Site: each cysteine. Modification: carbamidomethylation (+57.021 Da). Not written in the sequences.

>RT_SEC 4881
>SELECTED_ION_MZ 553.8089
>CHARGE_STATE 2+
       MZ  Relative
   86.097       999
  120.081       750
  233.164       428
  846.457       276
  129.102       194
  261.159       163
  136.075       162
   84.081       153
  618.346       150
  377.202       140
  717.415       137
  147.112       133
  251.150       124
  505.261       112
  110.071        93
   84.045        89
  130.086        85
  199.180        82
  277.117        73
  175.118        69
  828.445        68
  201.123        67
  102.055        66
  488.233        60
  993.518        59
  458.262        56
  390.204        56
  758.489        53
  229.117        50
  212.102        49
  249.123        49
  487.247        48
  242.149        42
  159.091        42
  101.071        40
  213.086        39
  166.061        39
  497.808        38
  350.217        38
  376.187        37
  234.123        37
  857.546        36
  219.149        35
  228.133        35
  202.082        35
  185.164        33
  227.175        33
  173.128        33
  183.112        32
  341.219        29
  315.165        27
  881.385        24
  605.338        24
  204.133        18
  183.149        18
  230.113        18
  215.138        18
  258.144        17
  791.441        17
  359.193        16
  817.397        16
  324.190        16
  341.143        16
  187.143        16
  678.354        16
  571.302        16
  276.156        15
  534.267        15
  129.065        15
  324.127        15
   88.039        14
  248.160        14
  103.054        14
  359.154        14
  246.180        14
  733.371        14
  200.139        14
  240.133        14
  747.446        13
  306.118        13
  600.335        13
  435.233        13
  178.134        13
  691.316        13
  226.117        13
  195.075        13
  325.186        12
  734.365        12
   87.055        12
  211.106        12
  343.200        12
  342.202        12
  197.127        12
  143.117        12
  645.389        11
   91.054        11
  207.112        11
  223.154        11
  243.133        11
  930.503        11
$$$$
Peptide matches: {"LFEVIQTEK": "firm"}
Mods: none
Molecular formula: C51H83N11O16
Theoretical neutral mass: 1105.6019 Da
Precursor error: +1.2 ppm
Matched intensity: 74%
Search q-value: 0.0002
Observed mass: 1105.603 Da
Residues whose order the peaks leave open: none
Peak annotations: y1 at 147.112; y2 at 276.156; y3 at 377.202; y4 at 505.261; y5 at 618.346; y6 at 717.415; y7 at 846.457; y8 at 993.518; b2 at 261.159; b3 at 390.204; y1-H2O at 129.102; y1-NH3 at 130.086; y2-H2O at 258.144; y3-H2O at 359.193; y4-H2O at 487.247; y4-NH3 at 488.233; y5-H2O at 600.335; y7-H2O at 828.445; a2 at 233.164; int(EV-CO) at 201.123; int(EV-H2O) at 211.106; int(QT-H2O) at 212.102; int(EV) at 229.117; int(QT) at 230.113; int(IQ) at 242.149; int(FE-CO) at 249.123; int(FE) at 277.117; int(EVI-H2O) at 324.190; int(IQT-H2O) at 325.186; int(QTE-H2O) at 341.143; int(VIQ) at 341.219; int(EVI) at 342.202; int(IQT) at 343.200; int(QTE) at 359.154; int(FEV) at 376.187; imm E-H2O at 84.045; imm K-NH3 at 84.081; imm L/I at 86.097; imm Q at 101.071; imm E at 102.055; imm F at 120.081

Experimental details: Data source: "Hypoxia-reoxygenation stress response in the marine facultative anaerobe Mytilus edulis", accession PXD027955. Organism: Mytilus edulis. The sample: material: digestive gland mitochondria; extract: phosphoprotein enrichment; treatment: hypoxia-reoxygenation (10 min anoxia, 15 min reoxygenation). Protease for the digest: trypsin. Mass spectrometer: Q Exactive.